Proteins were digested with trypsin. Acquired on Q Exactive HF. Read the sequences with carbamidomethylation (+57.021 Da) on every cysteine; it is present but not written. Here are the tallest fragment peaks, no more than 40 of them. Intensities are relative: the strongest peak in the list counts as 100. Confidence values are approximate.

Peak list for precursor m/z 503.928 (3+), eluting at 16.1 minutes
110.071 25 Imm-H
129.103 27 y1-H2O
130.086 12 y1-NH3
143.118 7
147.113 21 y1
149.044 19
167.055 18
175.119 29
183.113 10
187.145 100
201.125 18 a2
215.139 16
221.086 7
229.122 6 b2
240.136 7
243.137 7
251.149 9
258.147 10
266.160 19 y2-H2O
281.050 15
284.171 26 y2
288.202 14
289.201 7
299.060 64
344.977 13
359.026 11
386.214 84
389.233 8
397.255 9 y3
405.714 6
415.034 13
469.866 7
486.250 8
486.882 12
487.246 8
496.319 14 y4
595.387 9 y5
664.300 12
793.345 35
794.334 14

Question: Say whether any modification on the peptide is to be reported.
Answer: No, none to report.

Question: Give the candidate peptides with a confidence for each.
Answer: LDNNSNQEVVIHK, 0.99

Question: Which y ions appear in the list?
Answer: y1, y2, y3, y4 and y5.

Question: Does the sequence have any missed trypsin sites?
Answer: The peptide contains none.

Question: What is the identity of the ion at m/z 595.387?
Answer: m/z 595.387 = y5; the last 5 residues (VVIHK), charge 1+.

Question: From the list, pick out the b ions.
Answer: b2.